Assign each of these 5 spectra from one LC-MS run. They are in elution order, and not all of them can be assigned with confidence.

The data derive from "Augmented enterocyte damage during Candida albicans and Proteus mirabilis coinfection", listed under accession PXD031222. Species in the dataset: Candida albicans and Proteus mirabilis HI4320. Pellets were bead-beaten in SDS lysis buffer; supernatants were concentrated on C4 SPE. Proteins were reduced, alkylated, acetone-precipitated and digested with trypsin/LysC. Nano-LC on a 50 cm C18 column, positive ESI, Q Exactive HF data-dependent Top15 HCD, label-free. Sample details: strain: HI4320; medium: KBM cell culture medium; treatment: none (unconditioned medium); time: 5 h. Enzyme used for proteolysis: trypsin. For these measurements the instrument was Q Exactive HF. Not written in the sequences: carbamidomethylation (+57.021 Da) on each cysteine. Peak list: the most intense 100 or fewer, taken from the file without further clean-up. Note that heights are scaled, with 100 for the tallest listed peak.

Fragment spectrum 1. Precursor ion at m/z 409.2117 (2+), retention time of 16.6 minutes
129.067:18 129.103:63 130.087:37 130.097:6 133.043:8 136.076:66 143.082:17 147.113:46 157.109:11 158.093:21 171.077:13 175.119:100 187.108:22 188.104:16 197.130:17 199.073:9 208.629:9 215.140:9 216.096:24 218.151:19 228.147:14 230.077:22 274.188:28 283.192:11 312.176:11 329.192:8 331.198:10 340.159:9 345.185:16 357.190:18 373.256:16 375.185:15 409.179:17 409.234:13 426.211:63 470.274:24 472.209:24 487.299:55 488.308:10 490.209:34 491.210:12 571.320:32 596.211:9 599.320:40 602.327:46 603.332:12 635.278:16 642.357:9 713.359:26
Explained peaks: y1-H2O = 157.109, y1-NH3 = 158.093, y1 = 175.119, a2 = 188.104, b2-NH3 = 199.073, b2 = 216.096, y2 = 274.188, y3 = 373.256, y4-NH3 = 470.274, y4 = 487.299, y5 = 602.327, y5 M+1 = 603.332
Shortlist: {"NTDNVVR": "90%"}
Elemental formula: C32H56N12O13
Explained intensity: 31%
Cleavages seen: 5 of 6

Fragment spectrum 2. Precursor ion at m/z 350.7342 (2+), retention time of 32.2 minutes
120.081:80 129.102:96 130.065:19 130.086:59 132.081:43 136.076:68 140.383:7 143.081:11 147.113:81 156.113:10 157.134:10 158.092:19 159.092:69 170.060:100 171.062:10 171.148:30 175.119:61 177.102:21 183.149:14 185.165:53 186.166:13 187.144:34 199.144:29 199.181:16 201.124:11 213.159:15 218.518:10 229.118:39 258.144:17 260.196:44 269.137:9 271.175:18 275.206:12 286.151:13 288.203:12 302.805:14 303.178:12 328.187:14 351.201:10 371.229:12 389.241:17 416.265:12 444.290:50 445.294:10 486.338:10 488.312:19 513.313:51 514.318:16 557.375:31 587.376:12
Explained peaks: nothing assigned
Shortlist: no reliable match

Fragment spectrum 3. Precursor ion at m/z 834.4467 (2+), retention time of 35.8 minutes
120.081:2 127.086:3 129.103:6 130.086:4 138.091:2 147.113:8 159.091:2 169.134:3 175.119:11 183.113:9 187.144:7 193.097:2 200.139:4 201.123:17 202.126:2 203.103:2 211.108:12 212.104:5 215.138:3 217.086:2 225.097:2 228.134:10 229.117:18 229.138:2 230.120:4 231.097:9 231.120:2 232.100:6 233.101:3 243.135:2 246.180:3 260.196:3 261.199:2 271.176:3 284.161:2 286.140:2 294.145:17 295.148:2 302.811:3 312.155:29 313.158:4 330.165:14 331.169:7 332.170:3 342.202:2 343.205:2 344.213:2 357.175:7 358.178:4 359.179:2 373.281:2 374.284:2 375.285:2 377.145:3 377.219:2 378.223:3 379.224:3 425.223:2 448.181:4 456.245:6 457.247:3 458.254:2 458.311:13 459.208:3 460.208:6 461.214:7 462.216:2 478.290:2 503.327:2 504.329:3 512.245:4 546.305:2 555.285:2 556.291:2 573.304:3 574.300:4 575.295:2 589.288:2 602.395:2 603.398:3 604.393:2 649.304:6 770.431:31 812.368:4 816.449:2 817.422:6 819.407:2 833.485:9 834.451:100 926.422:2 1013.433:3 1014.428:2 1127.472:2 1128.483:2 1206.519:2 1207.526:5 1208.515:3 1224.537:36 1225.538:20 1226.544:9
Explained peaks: nothing assigned
Shortlist: unassigned

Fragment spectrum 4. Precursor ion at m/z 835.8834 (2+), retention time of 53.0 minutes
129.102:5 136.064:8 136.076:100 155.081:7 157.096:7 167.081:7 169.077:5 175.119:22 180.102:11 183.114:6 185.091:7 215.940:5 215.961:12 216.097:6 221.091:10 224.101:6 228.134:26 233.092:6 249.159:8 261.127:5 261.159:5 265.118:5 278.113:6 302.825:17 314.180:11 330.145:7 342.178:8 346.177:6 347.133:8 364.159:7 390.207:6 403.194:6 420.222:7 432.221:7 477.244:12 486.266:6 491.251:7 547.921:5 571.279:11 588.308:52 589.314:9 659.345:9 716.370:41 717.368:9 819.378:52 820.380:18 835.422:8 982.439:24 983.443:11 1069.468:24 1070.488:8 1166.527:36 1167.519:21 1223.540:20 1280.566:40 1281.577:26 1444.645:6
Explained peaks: nothing assigned
Shortlist: not identified

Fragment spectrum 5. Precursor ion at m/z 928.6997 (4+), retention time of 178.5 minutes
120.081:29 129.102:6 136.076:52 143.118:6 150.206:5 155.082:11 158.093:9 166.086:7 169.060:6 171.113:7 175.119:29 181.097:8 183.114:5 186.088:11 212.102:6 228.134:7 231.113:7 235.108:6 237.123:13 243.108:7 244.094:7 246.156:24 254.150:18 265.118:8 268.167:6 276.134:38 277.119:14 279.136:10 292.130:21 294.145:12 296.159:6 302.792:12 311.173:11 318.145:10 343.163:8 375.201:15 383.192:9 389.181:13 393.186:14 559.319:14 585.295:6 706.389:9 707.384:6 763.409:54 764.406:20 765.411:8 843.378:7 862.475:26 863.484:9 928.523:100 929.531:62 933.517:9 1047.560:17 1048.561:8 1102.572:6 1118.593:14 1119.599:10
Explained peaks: nothing assigned
Shortlist: unknown